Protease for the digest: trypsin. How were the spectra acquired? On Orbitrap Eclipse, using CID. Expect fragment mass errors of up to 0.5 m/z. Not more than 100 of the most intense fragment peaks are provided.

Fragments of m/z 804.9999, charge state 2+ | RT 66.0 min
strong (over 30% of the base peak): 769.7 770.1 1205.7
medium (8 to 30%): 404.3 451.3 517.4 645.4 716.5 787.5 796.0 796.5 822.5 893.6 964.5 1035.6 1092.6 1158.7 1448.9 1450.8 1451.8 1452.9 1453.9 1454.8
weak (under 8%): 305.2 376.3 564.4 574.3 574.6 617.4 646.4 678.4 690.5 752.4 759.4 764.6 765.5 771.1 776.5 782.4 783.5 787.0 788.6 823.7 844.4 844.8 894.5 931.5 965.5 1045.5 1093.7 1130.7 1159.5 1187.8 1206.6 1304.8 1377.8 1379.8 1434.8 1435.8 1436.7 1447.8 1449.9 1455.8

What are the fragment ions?
y1 +K(tmtpro) at 451.3; y2 +L at 564.4; y3 +N at 678.4; y4 +S at 765.5; y5 +G at 822.5; y6 +A at 893.6; y7 +A at 964.5; y8 +A at 1035.6; y9 +G at 1092.6; y10 +L at 1205.7; b1 +(tmtpro)-V at 404.3; b2 +L at 517.4; b3 +G at 574.3; b4 +A at 645.4; b5 +A at 716.5; b6 +A at 787.5; b8 +GS at 931.5; b9 +N at 1045.5; b10 +L at 1158.7; a1 at 376.3; prec-H2O++ at 796.0; b4 isotope at 646.4; b6 isotope at 788.6; y5 isotope at 823.7; y6 isotope at 894.5; y7 isotope at 965.5; y9 isotope at 1093.7; b10 isotope at 1159.5; y10 isotope at 1206.6

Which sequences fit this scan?
(tmtpro)-VLGAAAGSNLK(tmtpro) 99%